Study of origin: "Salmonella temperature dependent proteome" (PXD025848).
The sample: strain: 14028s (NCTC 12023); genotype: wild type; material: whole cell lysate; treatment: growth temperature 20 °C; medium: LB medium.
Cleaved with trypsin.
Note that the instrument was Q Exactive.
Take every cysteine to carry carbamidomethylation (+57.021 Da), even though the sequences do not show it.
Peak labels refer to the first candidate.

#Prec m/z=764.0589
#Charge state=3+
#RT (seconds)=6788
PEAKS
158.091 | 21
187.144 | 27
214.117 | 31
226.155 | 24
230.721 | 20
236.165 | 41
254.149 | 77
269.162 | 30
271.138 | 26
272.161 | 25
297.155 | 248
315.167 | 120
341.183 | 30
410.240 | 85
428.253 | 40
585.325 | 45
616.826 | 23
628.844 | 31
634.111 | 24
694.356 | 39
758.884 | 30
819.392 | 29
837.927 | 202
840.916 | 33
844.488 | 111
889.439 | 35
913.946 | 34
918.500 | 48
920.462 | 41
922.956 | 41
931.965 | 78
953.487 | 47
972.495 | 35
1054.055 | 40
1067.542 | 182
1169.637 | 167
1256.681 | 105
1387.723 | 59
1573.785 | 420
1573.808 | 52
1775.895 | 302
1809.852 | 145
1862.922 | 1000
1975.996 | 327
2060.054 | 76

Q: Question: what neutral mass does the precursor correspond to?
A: That works out to 2289.155 Da: (m/z − 1.00728) × 3.

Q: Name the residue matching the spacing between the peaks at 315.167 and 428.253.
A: The spacing comes out at 113.086. That corresponds to leucine or isoleucine (L/I), residue mass 113.084.

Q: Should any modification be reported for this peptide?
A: Modified: yes (carbamylation on the N-terminus).

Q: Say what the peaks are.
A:
187.14 → y3²⁺ +LIK
844.49 → y7
1169.64 → y10 +PLD
585.33 → y10²⁺
1256.68 → y11 +S
628.84 → y11²⁺
1387.72 → y12 +M
694.36 → y12²⁺
758.88 → y13²⁺ +E
1573.79 → y14 +G
837.93 → y15²⁺ +T
1775.90 → y16 +T
1862.92 → y17 +S
931.97 → y17²⁺
1976.00 → y18 +I
1067.54 → y20²⁺ +GT
214.12 → b2 +[Carbamyl]-IG
315.17 → b3 +T
428.25 → b4 +I
922.96 → y17-H2O²⁺
2060.05 → y19-NH3
297.16 → b3-H2O
410.24 → b4-H2O
254.15 → internal-GTI-H2O
272.16 → internal-GTI

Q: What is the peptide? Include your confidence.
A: [Carbamyl]-IGTISTTGEMSPLDAREDLIK
Match probability: 0.85

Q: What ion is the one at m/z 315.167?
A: The identity of the m/z 315.167 peak is b3: the first 3 residues (IGT), charge 1+.

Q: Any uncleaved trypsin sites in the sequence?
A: Count: 1. Location: after R16.

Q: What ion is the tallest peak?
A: m/z 1862.922 = y17; the last 17 residues (STTGEMSPLDAREDLIK), charge 1+.

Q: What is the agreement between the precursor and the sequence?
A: theoretical_mz=764.0580; error=+1.2 ppm.